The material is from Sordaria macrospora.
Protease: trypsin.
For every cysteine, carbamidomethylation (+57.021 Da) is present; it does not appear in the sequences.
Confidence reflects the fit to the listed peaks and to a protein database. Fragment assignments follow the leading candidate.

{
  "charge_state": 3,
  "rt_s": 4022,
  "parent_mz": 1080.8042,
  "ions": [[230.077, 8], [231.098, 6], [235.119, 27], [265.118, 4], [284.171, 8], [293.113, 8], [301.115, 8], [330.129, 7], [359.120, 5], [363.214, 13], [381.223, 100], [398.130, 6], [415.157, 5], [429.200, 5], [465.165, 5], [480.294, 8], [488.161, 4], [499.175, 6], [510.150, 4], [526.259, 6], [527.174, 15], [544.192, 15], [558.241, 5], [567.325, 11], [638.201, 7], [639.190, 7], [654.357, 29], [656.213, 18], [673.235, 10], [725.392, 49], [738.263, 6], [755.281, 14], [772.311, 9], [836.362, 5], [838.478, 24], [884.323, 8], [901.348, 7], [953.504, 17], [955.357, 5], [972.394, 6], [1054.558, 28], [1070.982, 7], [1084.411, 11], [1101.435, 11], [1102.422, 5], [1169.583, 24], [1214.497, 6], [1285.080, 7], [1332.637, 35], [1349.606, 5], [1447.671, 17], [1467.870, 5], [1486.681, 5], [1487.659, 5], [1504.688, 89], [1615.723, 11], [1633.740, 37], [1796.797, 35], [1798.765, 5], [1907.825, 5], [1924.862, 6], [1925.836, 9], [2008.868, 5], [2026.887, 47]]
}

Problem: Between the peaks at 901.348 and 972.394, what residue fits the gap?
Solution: The peaks are 71.046 apart, matching alanine (A) with residue mass 71.037.

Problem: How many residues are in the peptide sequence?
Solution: It contains 29 residues.

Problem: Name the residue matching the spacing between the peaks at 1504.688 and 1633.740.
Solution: The step is 129.052; glutamate (E) has residue mass 129.043 and matches it.

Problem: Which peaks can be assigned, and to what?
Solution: y(2) +HK 284.17, y(3) +P 381.22, y(4) +V 480.29, y(5) +S 567.33, y(6) +S 654.36, y(7) +A 725.39, y(8) +I 838.48, y(9) +D 953.50, y(10) +T 1054.56, y(11) +D 1169.58, y(12) +Y 1332.64, y(13) +D 1447.67, y(14) +G 1504.69, y(15) +E 1633.74, y(16) +Y 1796.80, y(17) +E 1925.84, y(18) +T 2026.89, b(3) +AND 301.12, b(4) +N 415.16, b(5) +E 544.19, b(6) +E 673.24, b(7) +V 772.31, b(8) +E 901.35, b(9) +A 972.39, b(10) +E 1101.44, y(3)-H2O 363.21, y(14)-H2O 1486.68, y(14)-NH3 1487.66, y(15)-H2O 1615.72, y(17)-H2O 1907.83, y(18)-H2O 2008.87, b(4)-NH3 398.13, b(5)-NH3 527.17, b(6)-NH3 656.21, b(7)-NH3 755.28, b(8)-NH3 884.32, b(9)-NH3 955.36, b(10)-NH3 1084.41, int. ND 230.08, int. TE 231.10, int. PH 235.12, int. EY-CO 265.12, int. EY 293.11, int. EAE 330.13, int. DNE 359.12, int. EVEA 429.20, int. YEGD 465.17, int. DNEE 488.16

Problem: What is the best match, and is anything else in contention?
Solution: ANDNEEVEAEITEYEGDYDTDIASSVPHK
Chance of being right: 0.99

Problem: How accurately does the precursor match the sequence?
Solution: Computed m/z 1080.8040, giving +0.2 ppm error.